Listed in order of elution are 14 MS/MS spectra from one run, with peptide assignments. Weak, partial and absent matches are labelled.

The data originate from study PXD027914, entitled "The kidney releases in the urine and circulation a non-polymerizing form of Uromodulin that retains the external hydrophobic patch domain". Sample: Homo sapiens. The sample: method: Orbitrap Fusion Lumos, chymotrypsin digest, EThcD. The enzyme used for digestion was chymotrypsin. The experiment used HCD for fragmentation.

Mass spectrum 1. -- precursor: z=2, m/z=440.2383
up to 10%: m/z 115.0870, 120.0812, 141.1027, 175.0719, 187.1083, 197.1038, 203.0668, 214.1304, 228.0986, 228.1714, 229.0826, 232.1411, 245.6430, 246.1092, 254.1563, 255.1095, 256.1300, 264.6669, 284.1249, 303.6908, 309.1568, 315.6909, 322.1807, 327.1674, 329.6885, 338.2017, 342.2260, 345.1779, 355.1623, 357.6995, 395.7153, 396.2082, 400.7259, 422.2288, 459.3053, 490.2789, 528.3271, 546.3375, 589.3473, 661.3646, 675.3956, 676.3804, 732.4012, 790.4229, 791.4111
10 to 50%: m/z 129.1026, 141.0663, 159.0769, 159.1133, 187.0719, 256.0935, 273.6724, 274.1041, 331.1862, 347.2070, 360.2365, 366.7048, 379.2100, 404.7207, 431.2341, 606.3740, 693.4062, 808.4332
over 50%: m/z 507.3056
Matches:
1. ADSVKGRF (confidence 0.99)
Fragment ions: 379.2100 y3, 507.3056 y4, 254.1563 y4++, 606.3740 y5, 303.6908 y5++, 693.4062 y6, 347.2070 y6++, 808.4332 y7, 404.7207 y7++, 187.0719 b2, 274.1041 b3, 357.6995 b7++, 490.2789 y4-NH3, 245.6430 y4-NH3++, 589.3473 y5-NH3, 675.3956 y6-H2O, 676.3804 y6-NH3, 338.2017 y6-H2O++, 790.4229 y7-H2O, 791.4111 y7-NH3, 395.7153 y7-H2O++, 396.2082 y7-NH3++, 256.0935 b3-H2O, 355.1623 b4-H2O, 159.0769 a2, 246.1092 a3, 431.2341 precursor-H2O++, 159.1133 internal SV-CO, 175.0719 internal DS-CO, 187.1083 internal SV, 203.0668 internal DS, 214.1304 internal GR, 228.1714 internal VK, 342.2260 internal KGR, 120.0812 imm(F)

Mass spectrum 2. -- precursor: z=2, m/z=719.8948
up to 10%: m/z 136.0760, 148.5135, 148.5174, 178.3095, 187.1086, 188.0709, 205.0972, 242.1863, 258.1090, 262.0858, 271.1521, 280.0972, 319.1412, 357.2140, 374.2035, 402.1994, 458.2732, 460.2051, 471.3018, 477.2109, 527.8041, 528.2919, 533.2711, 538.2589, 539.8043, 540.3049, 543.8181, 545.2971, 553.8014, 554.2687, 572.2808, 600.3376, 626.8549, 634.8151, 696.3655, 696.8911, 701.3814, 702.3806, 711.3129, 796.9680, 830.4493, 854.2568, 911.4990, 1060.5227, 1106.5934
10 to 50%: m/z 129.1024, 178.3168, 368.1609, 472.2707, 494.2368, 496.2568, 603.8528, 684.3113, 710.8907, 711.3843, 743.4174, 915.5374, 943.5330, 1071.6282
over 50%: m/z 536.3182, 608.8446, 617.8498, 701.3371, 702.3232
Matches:
1. NRKESKSIKYW (confidence 0.99)
Fragment ions: 205.0972 y1, 368.1609 y2, 496.2568 y3, 911.4990 y7, 271.1521 b2, 528.2919 b4, 743.4174 b6, 830.4493 b7, 943.5330 b8, 472.2707 b8++, 1071.6282 b9, 536.3182 b9++, 617.8498 b10++, 527.8041 b9-NH3++, 608.8446 b10-H2O++, 915.5374 a8, 710.8907 precursor-H2O++, 711.3843 precursor-NH3++, 242.1863 internal IK, 136.0760 imm(Y)

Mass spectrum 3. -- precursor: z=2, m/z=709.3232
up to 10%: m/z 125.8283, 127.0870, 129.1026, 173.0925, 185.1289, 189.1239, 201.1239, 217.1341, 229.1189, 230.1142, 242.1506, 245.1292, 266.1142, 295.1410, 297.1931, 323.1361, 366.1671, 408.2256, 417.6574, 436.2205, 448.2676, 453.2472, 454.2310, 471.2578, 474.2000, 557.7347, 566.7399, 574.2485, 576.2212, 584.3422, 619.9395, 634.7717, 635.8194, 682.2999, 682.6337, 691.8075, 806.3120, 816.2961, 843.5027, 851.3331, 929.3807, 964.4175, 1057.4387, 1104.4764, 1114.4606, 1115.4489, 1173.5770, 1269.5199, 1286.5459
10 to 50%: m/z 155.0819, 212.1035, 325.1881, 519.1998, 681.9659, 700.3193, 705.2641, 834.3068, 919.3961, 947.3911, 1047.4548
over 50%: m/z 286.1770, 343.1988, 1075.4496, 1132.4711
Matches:
1. RC[+57.0215]SDGEELQGPGL (confidence 0.99)
Fragment ions: 189.1239 y2, 286.1770 y3, 343.1988 y4, 471.2578 y5, 584.3422 y6, 519.1998 b4, 576.2212 b5, 705.2641 b6, 834.3068 b7, 417.6574 b7++, 947.3911 b8, 474.2000 b8++, 1075.4496 b9, 1132.4711 b10, 566.7399 b10++, 1286.5459 b12, 325.1881 y4-H2O, 454.2310 y5-NH3, 816.2961 b7-H2O, 929.3807 b8-H2O, 1057.4387 b9-H2O, 1114.4606 b10-H2O, 1115.4489 b10-NH3, 557.7347 b10-H2O++, 1269.5199 b12-NH3, 634.7717 b12-H2O++, 806.3120 a7, 919.3961 a8, 1047.4548 a9, 1104.4764 a10, 700.3193 precursor-H2O++, 127.0870 internal GP-CO, 155.0819 internal GP, 212.1035 internal GPG, 242.1506 internal LQ

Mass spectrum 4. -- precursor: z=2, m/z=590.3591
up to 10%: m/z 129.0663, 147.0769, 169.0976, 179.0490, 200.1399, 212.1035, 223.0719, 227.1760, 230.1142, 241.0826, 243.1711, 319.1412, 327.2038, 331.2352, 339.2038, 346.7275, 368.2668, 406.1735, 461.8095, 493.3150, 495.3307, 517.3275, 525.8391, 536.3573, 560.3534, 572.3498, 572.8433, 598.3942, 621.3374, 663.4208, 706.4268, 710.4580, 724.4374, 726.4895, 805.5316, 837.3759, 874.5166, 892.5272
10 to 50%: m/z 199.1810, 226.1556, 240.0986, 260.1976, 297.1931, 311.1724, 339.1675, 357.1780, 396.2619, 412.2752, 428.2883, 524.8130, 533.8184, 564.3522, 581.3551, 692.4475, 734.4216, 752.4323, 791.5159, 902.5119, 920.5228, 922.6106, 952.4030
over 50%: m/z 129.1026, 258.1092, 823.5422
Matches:
1. EQVPKGLPAKL (confidence 0.99)
Fragment ions: 260.1976 y2, 331.2352 y3, 428.2883 y4, 598.3942 y6, 726.4895 y7, 823.5422 y8, 412.2752 y8++, 922.6106 y9, 461.8095 y9++, 525.8391 y10++, 258.1092 b2, 357.1780 b3, 752.4323 b7, 920.5228 b9, 524.8130 b10++, 243.1711 y2-NH3, 517.3275 y10-NH3++, 240.0986 b2-H2O, 241.0826 b2-NH3, 339.1675 b3-H2O, 621.3374 b6-H2O, 311.1724 b6-H2O++, 734.4216 b7-H2O, 902.5119 b9-H2O, 230.1142 a2, 724.4374 a7, 892.5272 a9, 581.3551 precursor-H2O++, 169.0976 internal PA, 200.1399 internal AK, 226.1556 internal PK, 297.1931 internal PAK, 339.2038 internal GLPA, 396.2619 internal PKGL, 493.3150 internal PKGLP, 564.3522 internal PKGLPA

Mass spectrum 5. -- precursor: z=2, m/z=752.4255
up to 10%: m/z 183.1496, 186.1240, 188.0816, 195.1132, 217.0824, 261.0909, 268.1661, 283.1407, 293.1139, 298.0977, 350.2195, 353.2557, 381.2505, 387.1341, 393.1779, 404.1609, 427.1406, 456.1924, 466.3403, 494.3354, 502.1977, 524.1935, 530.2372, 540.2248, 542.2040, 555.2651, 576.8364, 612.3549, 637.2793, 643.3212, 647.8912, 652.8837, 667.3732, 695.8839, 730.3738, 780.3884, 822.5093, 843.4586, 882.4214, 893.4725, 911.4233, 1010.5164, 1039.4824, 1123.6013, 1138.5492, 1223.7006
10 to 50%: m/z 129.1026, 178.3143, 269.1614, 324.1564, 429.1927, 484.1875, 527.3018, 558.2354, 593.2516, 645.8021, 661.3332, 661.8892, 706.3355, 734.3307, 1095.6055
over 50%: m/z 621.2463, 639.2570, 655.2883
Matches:
1. LGPIIKAETGDKVY (confidence 0.90)
Fragment ions: 882.4214 y8, 1010.5164 y9, 1123.6013 y10, 667.3732 y12++, 695.8839 y13++, 268.1661 b3, 381.2505 b4, 494.3354 b5, 822.5093 b8, 1095.6055 b11, 1223.7006 b12, 612.3549 b12++, 661.8892 b13++, 652.8837 b13-H2O++, 353.2557 a4, 466.3403 a5

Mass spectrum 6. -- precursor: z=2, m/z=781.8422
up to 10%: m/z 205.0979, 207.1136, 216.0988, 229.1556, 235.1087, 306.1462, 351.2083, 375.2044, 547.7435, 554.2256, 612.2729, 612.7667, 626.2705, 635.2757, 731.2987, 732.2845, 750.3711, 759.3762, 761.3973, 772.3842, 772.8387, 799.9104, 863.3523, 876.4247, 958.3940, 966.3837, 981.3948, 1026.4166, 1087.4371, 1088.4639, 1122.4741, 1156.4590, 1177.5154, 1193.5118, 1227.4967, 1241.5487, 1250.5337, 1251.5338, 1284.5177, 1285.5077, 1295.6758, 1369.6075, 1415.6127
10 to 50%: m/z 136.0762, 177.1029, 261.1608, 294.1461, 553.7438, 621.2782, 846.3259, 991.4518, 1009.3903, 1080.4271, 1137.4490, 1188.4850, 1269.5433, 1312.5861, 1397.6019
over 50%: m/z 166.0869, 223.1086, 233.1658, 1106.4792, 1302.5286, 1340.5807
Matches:
1. FINTERDDDYAGF (confidence 0.99)
Fragment ions: 166.0869 y1, 223.1086 y2, 294.1461 y3, 958.3940 y8, 1087.4371 y9, 1188.4850 y10, 1302.5286 y11, 1415.6127 y12, 261.1608 b2, 375.2044 b3, 761.3973 b6, 876.4247 b7, 991.4518 b8, 1106.4792 b9, 553.7438 b9++, 1269.5433 b10, 635.2757 b10++, 1340.5807 b11, 1397.6019 b12, 205.0979 y2-H2O, 554.2256 y5-H2O, 1284.5177 y11-H2O, 1285.5077 y11-NH3, 1088.4639 b9-H2O, 1251.5338 b10-H2O, 626.2705 b10-H2O++, 233.1658 a2, 1241.5487 a10, 1312.5861 a11, 1369.6075 a12, 772.8387 precursor-H2O++, 207.1136 internal YA-CO, 216.0988 internal NT, 235.1087 internal YA, 136.0762 imm(Y)

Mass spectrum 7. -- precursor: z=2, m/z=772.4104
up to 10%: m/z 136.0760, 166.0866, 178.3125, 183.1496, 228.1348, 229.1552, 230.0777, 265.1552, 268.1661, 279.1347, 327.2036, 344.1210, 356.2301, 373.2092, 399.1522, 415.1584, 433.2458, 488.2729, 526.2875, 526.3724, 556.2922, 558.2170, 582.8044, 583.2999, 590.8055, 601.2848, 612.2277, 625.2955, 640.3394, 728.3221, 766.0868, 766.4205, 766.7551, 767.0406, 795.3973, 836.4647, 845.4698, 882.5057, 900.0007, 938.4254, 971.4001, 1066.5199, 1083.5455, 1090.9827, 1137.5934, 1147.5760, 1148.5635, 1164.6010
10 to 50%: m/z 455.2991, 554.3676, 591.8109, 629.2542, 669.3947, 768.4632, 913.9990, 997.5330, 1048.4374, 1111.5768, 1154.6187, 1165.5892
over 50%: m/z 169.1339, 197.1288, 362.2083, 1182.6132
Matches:
1. KVQVVDVNDNAPVF (confidence 0.99)
Fragment ions: 166.0866 y1, 265.1552 y2, 362.2083 y3, 433.2458 y4, 356.2301 b3, 455.2991 b4, 554.3676 b5, 669.3947 b6, 768.4632 b7, 882.5057 b8, 997.5330 b9, 1111.5768 b10, 556.2922 b10++, 1182.6132 b11, 591.8109 b11++, 640.3394 b12++, 1164.6010 b11-H2O, 1165.5892 b11-NH3, 582.8044 b11-H2O++, 583.2999 b11-NH3++, 526.3724 a5, 1154.6187 a11, 169.1339 internal PV-CO, 197.1288 internal PV, 228.1348 internal VQ, 230.0777 internal ND, 268.1661 internal APV, 327.2036 internal VQV, 344.1210 internal NDN, 415.1584 internal NDNA

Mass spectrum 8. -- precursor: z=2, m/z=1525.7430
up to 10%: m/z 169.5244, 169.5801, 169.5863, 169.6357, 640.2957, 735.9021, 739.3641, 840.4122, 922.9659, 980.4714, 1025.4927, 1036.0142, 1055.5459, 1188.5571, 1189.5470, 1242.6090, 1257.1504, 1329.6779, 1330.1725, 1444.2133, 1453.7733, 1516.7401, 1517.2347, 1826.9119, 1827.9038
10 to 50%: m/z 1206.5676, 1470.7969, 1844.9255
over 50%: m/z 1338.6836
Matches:
1. C[+57.0215]VDPRHRQGPVNLLSDPEQGVEVTGQY (confidence 0.60)
Fragment ions: 980.4714 y9, 1206.5676 y11, 1338.6836 y24++, 1844.9255 b16, 922.9659 b16++, 1036.0142 b18++, 1242.6090 b22++, 1188.5571 y11-H2O, 1189.5470 y11-NH3, 1329.6779 y24-H2O++, 1330.1725 y24-NH3++, 1826.9119 b16-H2O, 1827.9038 b16-NH3, 1516.7401 precursor-H2O++, 1517.2347 precursor-NH3++, 640.2957 internal PEQGVE

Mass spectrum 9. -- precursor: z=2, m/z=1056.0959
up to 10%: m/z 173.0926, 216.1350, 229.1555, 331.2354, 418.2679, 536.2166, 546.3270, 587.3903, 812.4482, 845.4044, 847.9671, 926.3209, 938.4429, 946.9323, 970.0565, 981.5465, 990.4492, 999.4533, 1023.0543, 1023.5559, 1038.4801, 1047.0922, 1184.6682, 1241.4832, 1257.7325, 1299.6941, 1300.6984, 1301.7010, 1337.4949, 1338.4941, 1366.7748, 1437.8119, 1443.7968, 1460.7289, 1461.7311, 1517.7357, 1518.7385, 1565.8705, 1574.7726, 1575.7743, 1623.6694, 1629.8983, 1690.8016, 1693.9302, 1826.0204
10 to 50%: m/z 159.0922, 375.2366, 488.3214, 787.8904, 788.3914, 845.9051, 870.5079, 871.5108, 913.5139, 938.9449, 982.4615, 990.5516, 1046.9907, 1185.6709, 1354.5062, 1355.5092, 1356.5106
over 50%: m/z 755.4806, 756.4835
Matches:
1. TALPVSVADGRISVAQGASKAL (confidence 0.90)
Fragment ions: 331.2354 y3, 418.2679 y4, 546.3270 y6, 1257.7325 y13, 1443.7968 y15, 1629.8983 y17, 1826.0204 y19, 913.5139 y19++, 970.0565 y20++, 173.0926 b2, 1366.7748 b14, 1437.8119 b15, 1565.8705 b16, 1693.9302 b18, 990.5516 b21++, 981.5465 b21-H2O++, 1047.0922 precursor-H2O++

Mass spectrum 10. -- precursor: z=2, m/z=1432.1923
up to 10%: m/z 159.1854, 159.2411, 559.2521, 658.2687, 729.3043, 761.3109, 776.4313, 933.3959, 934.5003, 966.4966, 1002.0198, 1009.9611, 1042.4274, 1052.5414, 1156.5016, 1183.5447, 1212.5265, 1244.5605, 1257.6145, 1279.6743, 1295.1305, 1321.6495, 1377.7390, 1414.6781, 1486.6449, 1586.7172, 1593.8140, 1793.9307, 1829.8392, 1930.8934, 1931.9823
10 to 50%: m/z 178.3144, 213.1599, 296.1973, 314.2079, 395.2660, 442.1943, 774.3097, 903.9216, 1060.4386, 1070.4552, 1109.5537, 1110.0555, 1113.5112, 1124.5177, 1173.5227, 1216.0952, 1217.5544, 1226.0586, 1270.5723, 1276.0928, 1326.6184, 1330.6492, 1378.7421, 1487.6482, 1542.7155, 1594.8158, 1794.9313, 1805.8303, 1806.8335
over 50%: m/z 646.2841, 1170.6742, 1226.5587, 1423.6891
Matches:
1. VLTVPEHSATGSVVTDSIHATDPDTGAW (confidence 0.90)
Fragment ions: 646.2841 y6, 761.3109 y7, 933.3959 y9, 1070.4552 y10, 1183.5447 y11, 1270.5723 y12, 1486.6449 y14, 1226.0586 y24++, 213.1599 b2, 314.2079 b3, 776.4313 b7, 934.5003 b9, 1377.7390 b14, 1593.8140 b16, 1793.9307 b18, 1109.5537 b22++, 296.1973 b3-H2O, 395.2660 b4-H2O, 1423.6891 precursor-NH3++, 442.1943 internal PDTGA, 1378.7421 b14 iso1, 1487.6482 y14 iso1, 1594.8158 b16 iso1, 1794.9313 b18 iso1

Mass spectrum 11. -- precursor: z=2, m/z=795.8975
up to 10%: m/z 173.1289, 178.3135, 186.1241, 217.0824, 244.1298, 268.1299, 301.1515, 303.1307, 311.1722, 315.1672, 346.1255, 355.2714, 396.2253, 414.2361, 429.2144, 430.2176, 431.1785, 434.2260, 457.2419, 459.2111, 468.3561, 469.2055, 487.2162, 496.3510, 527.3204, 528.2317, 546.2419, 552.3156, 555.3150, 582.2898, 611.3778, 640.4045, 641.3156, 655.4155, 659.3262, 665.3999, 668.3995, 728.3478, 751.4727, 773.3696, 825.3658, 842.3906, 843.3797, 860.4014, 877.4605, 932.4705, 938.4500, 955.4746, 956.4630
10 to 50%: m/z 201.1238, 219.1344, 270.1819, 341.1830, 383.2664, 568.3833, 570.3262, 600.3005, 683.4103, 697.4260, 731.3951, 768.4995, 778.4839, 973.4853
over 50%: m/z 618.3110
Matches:
1. SLTDELSNLPSTGGSL (confidence 0.90)
Fragment ions: 219.1344 y2, 434.2260 y5, 618.3110 y7, 731.3951 y8, 932.4705 y10, 201.1238 b2, 546.2419 b5, 659.3262 b6, 860.4014 b8, 973.4853 b9, 315.1672 y4-H2O, 600.3005 y7-H2O, 528.2317 b5-H2O, 641.3156 b6-H2O, 728.3478 b7-H2O, 842.3906 b8-H2O, 843.3797 b8-NH3, 955.4746 b9-H2O, 956.4630 b9-NH3, 173.1289 a2, 217.0824 internal TD, 303.1307 internal STGG, 346.1255 internal TDE, 459.2111 internal LTDE, 487.2162 internal PSTGGS

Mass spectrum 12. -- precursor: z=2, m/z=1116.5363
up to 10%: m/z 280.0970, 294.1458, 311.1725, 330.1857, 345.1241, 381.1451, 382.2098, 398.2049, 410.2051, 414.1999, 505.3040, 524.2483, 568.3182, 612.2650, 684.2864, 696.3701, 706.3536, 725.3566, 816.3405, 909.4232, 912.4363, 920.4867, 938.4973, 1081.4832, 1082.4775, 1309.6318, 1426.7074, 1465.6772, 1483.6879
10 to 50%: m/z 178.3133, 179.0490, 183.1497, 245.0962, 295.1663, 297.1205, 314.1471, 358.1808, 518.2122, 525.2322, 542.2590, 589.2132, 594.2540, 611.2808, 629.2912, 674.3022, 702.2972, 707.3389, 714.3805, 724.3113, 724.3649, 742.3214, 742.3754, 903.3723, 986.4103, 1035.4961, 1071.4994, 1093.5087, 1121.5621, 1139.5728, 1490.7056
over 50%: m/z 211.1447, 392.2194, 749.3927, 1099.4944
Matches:
1. QGQLDSIPVSNPSC[+57.0215]PM[+15.9949]IPLY (confidence 0.99)
Fragment ions: 295.1663 y2, 392.2194 y3, 505.3040 y4, 749.3927 y6, 909.4232 y7, 1093.5087 y9, 1490.7056 y13, 314.1471 b3, 542.2590 b5, 629.2912 b6, 742.3754 b7, 938.4973 b9, 1139.5728 b11, 1483.6879 b14, 1426.7074 y13-CH4SO, 297.1205 b3-NH3, 410.2051 b4-NH3, 524.2483 b5-H2O, 525.2322 b5-NH3, 611.2808 b6-H2O, 612.2650 b6-NH3, 724.3649 b7-H2O, 920.4867 b9-H2O, 1121.5621 b11-H2O, 1465.6772 b14-H2O, 714.3805 a7, 183.1497 internal IP-CO, 211.1447 internal IP, 245.0962 internal PM[+15.9949], 345.1241 internal PSC[+57.0215], 358.1808 internal PM[+15.9949]I, 398.2049 internal PVSN, 414.1999 internal GQLD, 518.2122 internal C[+57.0215]PM[+15.9949]I, 568.3182 internal PM[+15.9949]IPL, 589.2132 internal PSC[+57.0215]PM[+15.9949], 702.2972 internal PSC[+57.0215]PM[+15.9949]I

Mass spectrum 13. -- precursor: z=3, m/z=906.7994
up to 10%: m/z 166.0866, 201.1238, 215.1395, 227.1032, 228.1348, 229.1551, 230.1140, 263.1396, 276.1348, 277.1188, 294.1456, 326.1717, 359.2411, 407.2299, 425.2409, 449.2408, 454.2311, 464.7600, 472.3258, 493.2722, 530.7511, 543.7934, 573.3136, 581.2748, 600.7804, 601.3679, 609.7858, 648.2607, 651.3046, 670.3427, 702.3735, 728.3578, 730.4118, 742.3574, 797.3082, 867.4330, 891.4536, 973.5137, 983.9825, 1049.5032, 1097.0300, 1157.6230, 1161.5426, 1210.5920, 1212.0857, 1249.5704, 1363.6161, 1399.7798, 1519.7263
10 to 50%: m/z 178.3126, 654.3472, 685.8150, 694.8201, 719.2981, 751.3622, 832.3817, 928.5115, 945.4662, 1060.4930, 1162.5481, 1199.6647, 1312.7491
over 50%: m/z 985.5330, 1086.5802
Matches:
1. C[+57.0215]AKGC[+57.0215]AAILDTGTSLITGPTEEIRAL (confidence 0.99)
Fragment ions: 359.2411 y3, 472.3258 y4, 601.3679 y5, 730.4118 y6, 928.5115 y8, 464.7600 y8++, 985.5330 y9, 493.2722 y9++, 1086.5802 y10, 543.7934 y10++, 1199.6647 y11, 1312.7491 y12, 1399.7798 y13, 648.2607 b6, 719.2981 b7, 832.3817 b8, 945.4662 b9, 1060.4930 b10, 530.7511 b10++, 1161.5426 b11, 581.2748 b11++, 609.7858 b12++, 1519.7263 b15, 867.4330 b17++, 407.2299 y7-H2O++, 600.7804 b12-H2O++, 651.3046 b13-H2O++, 694.8201 b14-H2O++, 751.3622 b15-H2O++, 201.1238 internal SL, 215.1395 internal IT

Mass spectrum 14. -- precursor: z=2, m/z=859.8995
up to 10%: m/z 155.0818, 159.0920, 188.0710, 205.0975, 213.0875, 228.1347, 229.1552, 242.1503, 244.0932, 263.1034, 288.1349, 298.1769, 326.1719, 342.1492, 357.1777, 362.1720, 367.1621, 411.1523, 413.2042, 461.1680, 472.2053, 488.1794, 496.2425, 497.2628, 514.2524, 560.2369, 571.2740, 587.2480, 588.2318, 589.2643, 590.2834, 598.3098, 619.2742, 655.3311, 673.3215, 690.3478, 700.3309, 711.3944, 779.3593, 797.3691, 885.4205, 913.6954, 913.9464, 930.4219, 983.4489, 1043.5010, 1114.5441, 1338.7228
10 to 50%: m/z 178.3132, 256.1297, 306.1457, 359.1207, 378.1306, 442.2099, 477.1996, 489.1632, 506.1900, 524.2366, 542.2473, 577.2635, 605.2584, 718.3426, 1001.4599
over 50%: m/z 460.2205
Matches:
1. QDDFVIPDISEPGTW (confidence 0.99)
Fragment ions: 205.0975 y1, 306.1457 y2, 460.2205 y4, 589.2643 y5, 1001.4599 y9, 1114.5441 y10, 244.0932 b2, 359.1207 b3, 506.1900 b4, 605.2584 b5, 718.3426 b6, 930.4219 b8, 1043.5010 b9, 288.1349 y2-H2O, 442.2099 y4-H2O, 983.4489 y9-H2O, 488.1794 b4-H2O, 489.1632 b4-NH3, 587.2480 b5-H2O, 588.2318 b5-NH3, 700.3309 b6-H2O, 577.2635 a5, 690.3478 a6, 155.0818 internal PG, 213.0875 internal PD, 256.1297 internal PGT, 263.1034 internal DF, 326.1719 internal IPD, 362.1720 internal DFV, 378.1306 internal DDF, 413.2042 internal PDIS, 477.1996 internal DDFV, 542.2473 internal PDISE, 159.0920 imm(W)